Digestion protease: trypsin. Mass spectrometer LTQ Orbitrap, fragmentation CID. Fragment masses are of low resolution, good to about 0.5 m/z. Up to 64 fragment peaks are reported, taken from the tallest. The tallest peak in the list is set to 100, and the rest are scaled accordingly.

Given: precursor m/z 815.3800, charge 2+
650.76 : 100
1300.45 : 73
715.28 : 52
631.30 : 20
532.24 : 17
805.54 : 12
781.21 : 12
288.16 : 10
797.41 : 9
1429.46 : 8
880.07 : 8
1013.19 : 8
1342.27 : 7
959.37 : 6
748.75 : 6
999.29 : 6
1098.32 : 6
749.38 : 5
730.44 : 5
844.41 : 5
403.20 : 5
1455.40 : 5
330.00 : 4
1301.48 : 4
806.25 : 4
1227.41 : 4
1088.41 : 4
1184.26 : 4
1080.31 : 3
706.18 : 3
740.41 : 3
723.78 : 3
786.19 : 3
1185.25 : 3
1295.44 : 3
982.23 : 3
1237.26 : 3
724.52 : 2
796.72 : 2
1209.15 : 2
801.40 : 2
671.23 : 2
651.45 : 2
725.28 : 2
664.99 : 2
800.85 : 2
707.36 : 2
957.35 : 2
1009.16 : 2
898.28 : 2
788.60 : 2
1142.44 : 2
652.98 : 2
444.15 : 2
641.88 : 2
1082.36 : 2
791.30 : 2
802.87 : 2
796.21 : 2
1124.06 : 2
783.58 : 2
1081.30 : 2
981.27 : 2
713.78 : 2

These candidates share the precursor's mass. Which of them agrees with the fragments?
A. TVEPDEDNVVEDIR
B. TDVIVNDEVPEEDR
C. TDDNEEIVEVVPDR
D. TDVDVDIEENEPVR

Answer: A

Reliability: confident, 99%
Identified fragments:
y2 288.16
b3 330.00
y3 403.20
y4 532.24
y5 631.30
y11 2+ 650.76
b6 671.23
y12 2+ 715.28
y6 730.44
b7 786.19
precursor-H2O 2+ 806.25
y7 844.41
y8 959.37
b9-H2O 981.27
b9-NH3 982.23
b9 999.29
b10-H2O 1080.31
y9 1088.41
b10 1098.32
b11 1227.41
y11 1300.45
y11 isotope 1301.48
b12 1342.27
y12 1429.46
b13 1455.40